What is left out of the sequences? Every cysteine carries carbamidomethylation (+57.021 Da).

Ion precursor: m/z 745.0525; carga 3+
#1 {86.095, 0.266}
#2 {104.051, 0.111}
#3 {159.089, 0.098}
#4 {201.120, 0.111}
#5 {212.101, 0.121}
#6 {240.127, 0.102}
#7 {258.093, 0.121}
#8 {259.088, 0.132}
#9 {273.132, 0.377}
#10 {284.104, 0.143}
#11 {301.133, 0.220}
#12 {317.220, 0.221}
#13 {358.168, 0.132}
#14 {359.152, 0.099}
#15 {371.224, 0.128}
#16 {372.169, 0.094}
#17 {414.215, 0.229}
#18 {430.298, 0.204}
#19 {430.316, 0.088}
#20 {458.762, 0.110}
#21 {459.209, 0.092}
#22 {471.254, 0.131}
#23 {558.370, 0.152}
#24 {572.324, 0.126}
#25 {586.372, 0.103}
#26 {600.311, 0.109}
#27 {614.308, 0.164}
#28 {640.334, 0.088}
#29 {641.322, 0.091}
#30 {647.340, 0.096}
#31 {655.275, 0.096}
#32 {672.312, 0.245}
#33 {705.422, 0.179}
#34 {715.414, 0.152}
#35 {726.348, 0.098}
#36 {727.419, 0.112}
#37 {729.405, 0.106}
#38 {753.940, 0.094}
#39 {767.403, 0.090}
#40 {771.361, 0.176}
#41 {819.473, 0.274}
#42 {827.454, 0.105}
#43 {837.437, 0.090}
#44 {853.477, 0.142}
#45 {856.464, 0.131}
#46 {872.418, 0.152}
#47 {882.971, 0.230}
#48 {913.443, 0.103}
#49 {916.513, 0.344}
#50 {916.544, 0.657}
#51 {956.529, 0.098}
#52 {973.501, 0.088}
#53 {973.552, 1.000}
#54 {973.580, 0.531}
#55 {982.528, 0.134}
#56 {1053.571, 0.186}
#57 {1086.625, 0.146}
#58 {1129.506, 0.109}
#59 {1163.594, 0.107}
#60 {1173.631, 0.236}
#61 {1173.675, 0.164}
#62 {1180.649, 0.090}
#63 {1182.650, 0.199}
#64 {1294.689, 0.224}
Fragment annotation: y3 +GLK 317.22; y4 +L 430.30; y5 +Q 558.37; y6 +F 705.42; y7 +N 819.47; y8 +P 916.51; y8^2 458.76; y9 +G 973.55; y10 +I 1086.63; y11 +S 1173.68; b2 +NW 301.13; b3 +I 414.22; b6 +EEV 771.36; b7 +T 872.42; y9-17 956.53; y16-17^2 837.44; b2-17 284.10; b5-17 655.28; b10-18 1129.51; a2 273.13; int(PN) 212.10; int(EEVT) 459.21; int(PNFQL) 600.31; imm L/I 86.10; imm M 104.05; imm W 159.09
Peptide call: NWIEEVTGMSIGPNFQLGLK, probability 0.99
Modified residues: none
Precursor mass error: +4.8 ppm
Share of listed intensity explained: 47%
Cleavages seen: 13 of 19
Protein: Calponin-3 (CNN3, Q15417)
Taxon: Homo sapiens
Neutral mass: 2232.136 Da
Order taken from the database: N1-W2, E4-V6, G8-M9, G18-K20

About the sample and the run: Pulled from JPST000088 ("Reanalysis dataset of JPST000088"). The material is from Homo sapiens. The digest was prepared with trypsin. Instrument for these spectra: TripleTOF 5600.